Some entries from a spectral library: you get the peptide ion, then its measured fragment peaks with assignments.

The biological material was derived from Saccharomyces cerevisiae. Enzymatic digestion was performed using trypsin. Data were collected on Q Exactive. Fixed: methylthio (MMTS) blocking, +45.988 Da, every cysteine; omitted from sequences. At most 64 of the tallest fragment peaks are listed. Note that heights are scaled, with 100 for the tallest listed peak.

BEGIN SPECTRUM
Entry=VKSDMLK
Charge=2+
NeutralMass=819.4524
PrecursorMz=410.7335
# m/z | Abundance | Annotation
60.045 | 1 | Imm-S
66.493 | 1 | 
70.066 | 5 | 
72.081 | 39 | Imm-V
74.061 | 3 | 
84.045 | 3 | 
84.081 | 28 | Imm-K-NH3
84.086 | 1 | 
86.097 | 12 | Imm-L/I
88.040 | 4 | Imm-D
97.486 | 1 | 
101.071 | 1 | 
102.055 | 3 | 
104.053 | 8 | Imm-M
110.071 | 1 | 
120.081 | 21 | 
129.102 | 100 | y1-H2O
130.086 | 12 | y1-NH3
136.075 | 2 | 
144.065 | 6 | 
147.112 | 21 | y1
159.076 | 2 | 
171.076 | 1 | 
173.129 | 1 | 
175.119 | 5 | 
176.107 | 5 | 
183.148 | 2 | 
186.123 | 4 | 
187.071 | 1 | 
187.143 | 4 | 
189.087 | 5 | 
199.071 | 1 | 
213.086 | 1 | 
221.129 | 5 | 
228.170 | 2 | b2
236.147 | 2 | 
246.182 | 1 | 
260.196 | 7 | y2
295.183 | 1 | 
297.155 | 2 | 
311.117 | 2 | 
327.076 | 1 | 
334.107 | 12 | int(SDM)
352.687 | 4 | y6-NH3++
361.198 | 8 | y6++
369.125 | 3 | 
379.202 | 1 | 
391.236 | 7 | y3
401.729 | 1 | p-H2O++
443.259 | 7 | 
450.251 | 1 | 
506.262 | 1 | y4
514.297 | 10 | 
554.287 | 2 | 
572.300 | 1 | 
575.284 | 3 | y5-H2O
593.294 | 35 | y5
673.352 | 3 | 
699.405 | 1 | 
721.390 | 11 | y6
END SPECTRUM
Chance of being right: 0.99

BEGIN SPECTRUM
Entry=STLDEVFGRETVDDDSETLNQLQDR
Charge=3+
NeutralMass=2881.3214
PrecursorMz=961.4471
# m/z | Abundance | Annotation
212.102 | 8 | 
217.081 | 6 | int(SE)
229.117 | 9 | int(LD)
245.076 | 8 | int(DE)
284.159 | 20 | b3-H2O
290.145 | 24 | y2
311.170 | 27 | 
344.144 | 9 | int(DEV)
346.086 | 7 | int(DDD)
358.160 | 10 | int(LDE)
399.187 | 7 | b4-H2O
407.229 | 7 | 
417.198 | 15 | b4
418.203 | 47 | y3
424.254 | 26 | 
433.119 | 6 | int(DDDS)
457.231 | 6 | int(LDEV)
520.312 | 6 | 
528.231 | 12 | b5-H2O
531.288 | 44 | y4
537.337 | 12 | 
546.240 | 11 | b5
608.374 | 6 | 
609.285 | 8 | b11-H2O++
627.298 | 9 | b6-H2O
642.312 | 7 | y5-NH3
645.308 | 8 | b6
659.344 | 30 | y5
723.396 | 6 | 
756.362 | 12 | y6-NH3
773.388 | 100 | y6
805.378 | 8 | 
886.471 | 54 | y7
888.364 | 6 | 
920.409 | 6 | 
970.495 | 8 | y8-NH3
987.519 | 66 | y8
1005.494 | 8 | b9
1035.443 | 13 | 
1045.989 | 10 | y18++
1111.002 | 11 | y19-NH3++
1116.562 | 22 | y9
1119.516 | 19 | y19++
1134.526 | 17 | 
1148.509 | 9 | 
1169.044 | 9 | y20++
1203.594 | 23 | y10
1205.577 | 6 | 
1234.062 | 8 | 
1235.588 | 22 | b11
1263.557 | 8 | 
1282.575 | 8 | y22-NH3++
1291.090 | 13 | y22++
1306.662 | 6 | a12
1318.618 | 16 | y11
1334.657 | 24 | b12
1378.581 | 6 | 
1433.638 | 14 | y12
1434.661 | 10 | 
1449.692 | 13 | b13
1548.682 | 17 | y13
1564.698 | 9 | b14
1679.739 | 13 | b15
1895.803 | 7 | b17
END SPECTRUM
Chance of being right: 0.99

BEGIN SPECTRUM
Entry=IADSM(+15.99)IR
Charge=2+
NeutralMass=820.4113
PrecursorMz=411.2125
# m/z | Abundance | Annotation
60.045 | 2 | Imm-S
69.070 | 2 | 
70.066 | 12 | 
72.081 | 9 | 
74.061 | 3 | 
79.449 | 1 | 
84.045 | 2 | 
84.081 | 14 | 
86.097 | 100 | Imm-L/I
87.056 | 2 | 
88.040 | 2 | Imm-D
97.478 | 4 | 
101.071 | 1 | 
102.055 | 1 | 
110.071 | 5 | 
112.087 | 5 | Imm-R-NH3
115.116 | 1 | 
120.081 | 2 | 
129.102 | 10 | 
130.086 | 2 | 
136.076 | 9 | 
141.103 | 1 | 
147.112 | 6 | 
157.133 | 20 | a2
159.112 | 1 | 
175.119 | 7 | y1
185.127 | 8 | b2
187.109 | 1 | 
196.144 | 4 | 
242.124 | 1 | 
244.163 | 2 | 
257.711 | 1 | 
288.204 | 1 | y2
327.077 | 7 | 
363.127 | 1 | 
369.127 | 9 | 
458.269 | 4 | y4-CH4SO
522.269 | 5 | y4
573.296 | 15 | y5-CH4SO
637.290 | 12 | y5
644.334 | 13 | y6-CH4SO
708.332 | 10 | y6
END SPECTRUM
Chance of being right: 0.99